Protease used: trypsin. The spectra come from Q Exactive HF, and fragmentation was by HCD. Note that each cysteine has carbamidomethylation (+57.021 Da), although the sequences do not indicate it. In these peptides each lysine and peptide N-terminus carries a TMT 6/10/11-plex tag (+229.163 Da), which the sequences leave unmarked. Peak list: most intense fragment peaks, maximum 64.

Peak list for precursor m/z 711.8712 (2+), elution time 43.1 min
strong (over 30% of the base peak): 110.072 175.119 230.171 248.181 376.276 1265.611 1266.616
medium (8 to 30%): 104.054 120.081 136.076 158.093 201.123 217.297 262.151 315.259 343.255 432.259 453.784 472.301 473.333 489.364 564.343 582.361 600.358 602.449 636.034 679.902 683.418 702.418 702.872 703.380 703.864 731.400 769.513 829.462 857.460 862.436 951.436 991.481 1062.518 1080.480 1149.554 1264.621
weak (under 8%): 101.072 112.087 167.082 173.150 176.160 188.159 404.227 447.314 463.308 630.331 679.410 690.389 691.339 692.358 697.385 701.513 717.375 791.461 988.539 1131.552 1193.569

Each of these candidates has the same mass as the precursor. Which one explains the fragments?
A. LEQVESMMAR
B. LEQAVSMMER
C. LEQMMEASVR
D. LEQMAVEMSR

C

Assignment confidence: 99%
Labelled peaks: 101.072 [immonium Q] | 104.054 [immonium M] | 112.087 [immonium R-NH3] | 158.093 [y1-NH3] | 175.119 [y1] | 230.171 [tag ion] | 315.259 [a1] | 343.255 [b1] | 432.259 [y4] | 472.301 [b2] | 600.358 [b3] | 702.872 [precursor-H2O++] | 703.380 [precursor-H2O++ 13C] | 731.400 [b4] | 862.436 [b5] | 951.436 [y8] | 991.481 [b6] | 1062.518 [b7] | 1080.480 [y9] | 1131.552 [b8-H2O] | 1149.554 [b8]